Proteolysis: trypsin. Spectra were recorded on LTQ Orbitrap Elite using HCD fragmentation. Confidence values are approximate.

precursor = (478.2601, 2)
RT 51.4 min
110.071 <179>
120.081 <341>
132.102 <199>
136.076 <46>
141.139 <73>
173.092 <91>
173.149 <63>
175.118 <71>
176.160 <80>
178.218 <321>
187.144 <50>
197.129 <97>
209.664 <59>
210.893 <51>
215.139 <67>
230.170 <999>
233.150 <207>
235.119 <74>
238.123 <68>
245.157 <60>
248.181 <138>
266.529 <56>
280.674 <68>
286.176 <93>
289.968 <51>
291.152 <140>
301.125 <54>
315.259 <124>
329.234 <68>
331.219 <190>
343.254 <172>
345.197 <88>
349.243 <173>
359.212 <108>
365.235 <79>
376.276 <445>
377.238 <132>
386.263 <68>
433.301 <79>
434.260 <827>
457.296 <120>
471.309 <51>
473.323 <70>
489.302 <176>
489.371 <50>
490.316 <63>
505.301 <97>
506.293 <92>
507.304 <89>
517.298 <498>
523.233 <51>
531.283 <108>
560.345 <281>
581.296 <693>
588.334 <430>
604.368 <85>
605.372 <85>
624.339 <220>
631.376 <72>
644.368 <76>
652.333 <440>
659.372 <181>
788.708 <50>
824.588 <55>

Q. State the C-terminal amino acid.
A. Leucine or isoleucine (L/I)

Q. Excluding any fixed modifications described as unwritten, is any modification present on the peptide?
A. Yes, it bears a TMT 6/10/11-plex tag on the N-terminus and oxidation on M3.

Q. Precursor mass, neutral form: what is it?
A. Subtract 1.00728 from the m/z and multiply the result by 2: 954.506 Da.

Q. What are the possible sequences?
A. (+229.16)-FGM(+15.99)AATL [0.99]

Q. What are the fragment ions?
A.
120.081 → immonium F
132.102 → y(1)
215.139 → y(2)-H2O
230.170 → intact tag
233.150 → y(2)
286.176 → y(3)-H2O
349.243 → a(1)
377.238 → b(1)
434.260 → b(2)
517.298 → b(3)-CH4SO
581.296 → b(3)
588.334 → b(4)-CH4SO
624.339 → a(4)
652.333 → b(4)
659.372 → b(5)-CH4SO

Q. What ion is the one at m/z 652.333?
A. m/z 652.333: b(4), the first 4 residues (FGMA), charge 1+.

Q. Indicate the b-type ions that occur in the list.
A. b1, b2, b3 and b4.

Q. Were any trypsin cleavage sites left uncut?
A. No missed cleavages.